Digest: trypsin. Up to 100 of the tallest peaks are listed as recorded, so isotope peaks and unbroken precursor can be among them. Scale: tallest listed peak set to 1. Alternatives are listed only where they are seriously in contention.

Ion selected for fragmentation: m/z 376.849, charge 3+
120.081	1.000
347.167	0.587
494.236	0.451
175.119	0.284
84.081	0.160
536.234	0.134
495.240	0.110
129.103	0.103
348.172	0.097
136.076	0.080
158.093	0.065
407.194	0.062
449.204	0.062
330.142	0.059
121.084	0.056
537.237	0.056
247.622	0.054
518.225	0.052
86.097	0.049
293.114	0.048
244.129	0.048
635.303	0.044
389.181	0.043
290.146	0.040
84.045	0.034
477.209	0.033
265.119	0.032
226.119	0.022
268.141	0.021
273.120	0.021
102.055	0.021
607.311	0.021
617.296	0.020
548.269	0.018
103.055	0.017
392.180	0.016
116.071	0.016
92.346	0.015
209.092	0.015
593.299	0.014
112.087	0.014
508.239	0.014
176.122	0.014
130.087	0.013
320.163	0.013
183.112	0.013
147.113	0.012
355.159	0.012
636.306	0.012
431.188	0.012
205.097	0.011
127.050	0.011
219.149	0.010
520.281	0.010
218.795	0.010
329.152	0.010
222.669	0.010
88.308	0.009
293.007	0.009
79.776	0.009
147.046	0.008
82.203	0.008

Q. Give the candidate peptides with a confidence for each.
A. DKYEVFGDR [99%]

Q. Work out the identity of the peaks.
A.
m/z 175.12: y1
m/z 290.15: y2
m/z 347.17: y3
m/z 494.24: y4
m/z 247.62: y4++
m/z 593.30: y5
m/z 244.13: b2
m/z 407.19: b3
m/z 536.23: b4
m/z 635.30: b5
m/z 158.09: y1-NH3
m/z 273.12: y2-NH3
m/z 330.14: y3-NH3
m/z 477.21: y4-NH3
m/z 226.12: b2-H2O
m/z 389.18: b3-H2O
m/z 518.23: b4-H2O
m/z 617.30: b5-H2O
m/z 508.24: a4
m/z 607.31: a5
m/z 205.10: internal FG
m/z 265.12: internal YE-CO
m/z 293.11: internal YE
m/z 392.18: internal YEV
m/z 84.05: immonium E-H2O
m/z 84.08: immonium K-NH3
m/z 102.06: immonium E
m/z 112.09: immonium R-NH3
m/z 120.08: immonium F
m/z 136.08: immonium Y
m/z 121.08: immonium F 13C
m/z 176.12: y1 13C
m/z 348.17: y3 13C
m/z 495.24: y4 13C
m/z 537.24: b4 13C
m/z 636.31: b5 13C